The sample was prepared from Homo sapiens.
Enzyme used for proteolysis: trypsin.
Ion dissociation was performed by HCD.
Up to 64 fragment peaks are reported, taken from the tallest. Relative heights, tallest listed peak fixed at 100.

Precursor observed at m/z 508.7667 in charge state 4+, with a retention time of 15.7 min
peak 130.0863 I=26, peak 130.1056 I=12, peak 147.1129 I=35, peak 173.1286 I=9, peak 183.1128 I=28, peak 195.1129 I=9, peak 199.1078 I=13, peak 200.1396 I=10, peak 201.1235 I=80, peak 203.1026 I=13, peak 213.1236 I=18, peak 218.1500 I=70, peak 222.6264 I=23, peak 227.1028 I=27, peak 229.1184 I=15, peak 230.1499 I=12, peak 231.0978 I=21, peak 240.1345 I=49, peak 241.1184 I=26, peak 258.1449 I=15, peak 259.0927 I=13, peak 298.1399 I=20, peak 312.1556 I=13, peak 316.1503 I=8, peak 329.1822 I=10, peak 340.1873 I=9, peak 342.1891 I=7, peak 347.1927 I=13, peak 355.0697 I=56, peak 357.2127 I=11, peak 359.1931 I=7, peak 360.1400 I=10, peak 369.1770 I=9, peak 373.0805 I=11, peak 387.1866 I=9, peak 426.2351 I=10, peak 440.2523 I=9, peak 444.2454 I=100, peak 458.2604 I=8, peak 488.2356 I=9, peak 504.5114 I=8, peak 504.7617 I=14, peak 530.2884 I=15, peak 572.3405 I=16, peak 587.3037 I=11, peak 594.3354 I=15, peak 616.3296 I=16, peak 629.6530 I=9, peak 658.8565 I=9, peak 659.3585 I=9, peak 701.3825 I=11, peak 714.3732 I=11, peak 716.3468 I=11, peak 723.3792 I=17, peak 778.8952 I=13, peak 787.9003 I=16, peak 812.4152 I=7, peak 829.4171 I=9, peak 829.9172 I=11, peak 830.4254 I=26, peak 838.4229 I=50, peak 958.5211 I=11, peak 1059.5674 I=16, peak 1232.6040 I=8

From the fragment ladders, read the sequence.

Given a precursor m/z of 508.7667 and a charge of 4+, the neutral mass equals 2031.038 Da.

Beginning at water plus a proton (19.018), read the y ions from the C-terminus:
y1 147.1129: +128.0951 = K
y2 218.1500: +71.0371 = A
y3 347.1927: +129.0427 = E
y4 444.2454: +97.0527 = P
y5 572.3405: +128.0951 = K
y6 701.3825: +129.0420 = E
y7 830.4254: +129.0429 = E
y8 958.5211: +128.0957 = K
y9 1059.5674: +101.0463 = T
Last y -> MH+ (whole peptide): 972.48 = an open gap

The b ions, taken from the N-terminus, build up from a proton (1.007):
b2 258.1449: +257.1376 = a gap that could be E + K, or R + T
b3 357.2127: +99.0678 = V
b4 458.2604: +101.0477 = T
b5 587.3037: +129.0433 = E
b6 716.3468: +129.0431 = E

From b 716.3468, y 1059.5674 and the neutral mass: 257.14 = a gap that could be E + K, or R + T

What the steps support is {257.1376}VTEE{257.14}TKEEKPEAK; they leave the rest open.

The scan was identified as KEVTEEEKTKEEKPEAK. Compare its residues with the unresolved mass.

Gap 257.1376 -> KE (257.138)
Gap 257.14 -> EK (257.138)
Peptide mass: 2031.037 Da (calculated).

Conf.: near certain
Annotation:
444.2454	y4
201.1235	y2-NH3
218.1500	y2
838.4229	y14^2+
240.1345	b2-H2O
147.1129	y1
227.1028	int. PE
830.4254	y7
130.0863	y1-NH3
241.1184	b2-NH3
222.6264	y4^2+
231.0978	int. TE
298.1399	int. PEA
723.3792	y12^2+
787.9003	y13^2+
1059.5674	y9
572.3405	y5
258.1449	b2
530.2884	y9^2+
229.1184	int. EV
594.3354	y10^2+
504.7617	precursor-NH3^4+ isotope
203.1026	int. TE-CO
199.1078	int. PE-CO
778.8952	y13-H2O^2+
347.1927	y3
259.0927	int. EE
230.1499	a2
701.3825	y6
357.2127	b3
714.3732	y12-H2O^2+
958.5211	y8
587.3037	b5
716.3468	b6
829.9172	y14-NH3^2+
360.1400	int. TEE
200.1396	y2-H2O
426.2351	y4-H2O
329.1822	y3-H2O
659.3585	y11^2+ isotope
658.8565	y11^2+
340.1873	b3-NH3
369.1770	int. EEK-H2O
829.4171	y14-H2O^2+
440.2523	b4-H2O
488.2356	int. EEKT
387.1866	int. EEK
458.2604	b4
504.5114	precursor-NH3^4+
359.1931	int. EKT
812.4152	y7-H2O
342.1891	y6-H2O^2+